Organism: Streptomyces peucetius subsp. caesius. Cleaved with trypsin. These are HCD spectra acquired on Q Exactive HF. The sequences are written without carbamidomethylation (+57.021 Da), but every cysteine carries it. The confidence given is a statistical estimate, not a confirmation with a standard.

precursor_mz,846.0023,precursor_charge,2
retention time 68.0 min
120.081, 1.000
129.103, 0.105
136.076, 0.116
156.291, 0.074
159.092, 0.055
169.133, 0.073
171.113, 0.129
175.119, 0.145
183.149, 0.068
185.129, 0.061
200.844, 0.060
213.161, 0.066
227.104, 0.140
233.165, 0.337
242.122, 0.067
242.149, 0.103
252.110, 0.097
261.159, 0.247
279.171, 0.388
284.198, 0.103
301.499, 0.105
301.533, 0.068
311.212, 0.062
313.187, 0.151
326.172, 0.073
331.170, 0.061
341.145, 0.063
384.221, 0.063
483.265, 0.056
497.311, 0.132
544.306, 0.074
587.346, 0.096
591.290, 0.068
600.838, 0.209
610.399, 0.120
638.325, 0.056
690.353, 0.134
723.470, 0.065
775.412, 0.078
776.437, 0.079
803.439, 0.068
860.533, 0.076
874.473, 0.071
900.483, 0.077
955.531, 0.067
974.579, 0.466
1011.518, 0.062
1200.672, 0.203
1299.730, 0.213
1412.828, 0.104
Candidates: {"IGLAAALLHNPEVLFL": "secure"}
PTMs: none; Monoisotopic mass: 1689.9818 Da; Mass error: +4.9 ppm; Intensity explained: 63%; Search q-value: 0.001; Protein: ABC transporter ATP-binding protein (OGH68_15785, A0ABY6IA03); Location: 158-173; Taxon: Streptomyces peucetius; Residues whose order the peaks leave open: I1-G2, P11-E12, F15-L16
What each peak is: imm. F (120.081); b2 (171.113); LA internal (185.129); VL internal (213.161); PE internal (227.104); GLA internal (242.149); HN internal (252.110); y2-H2O (261.159); y2 (279.171); b3 (284.198); GLAA internal (313.187); PEV internal (326.172); NPE internal (341.145); b6 (497.311); b12++ (600.838); b7 (610.399); b8 (723.470); b9 (860.533); b10 (974.579); b12 (1200.672); b13 (1299.730); b14 (1412.828)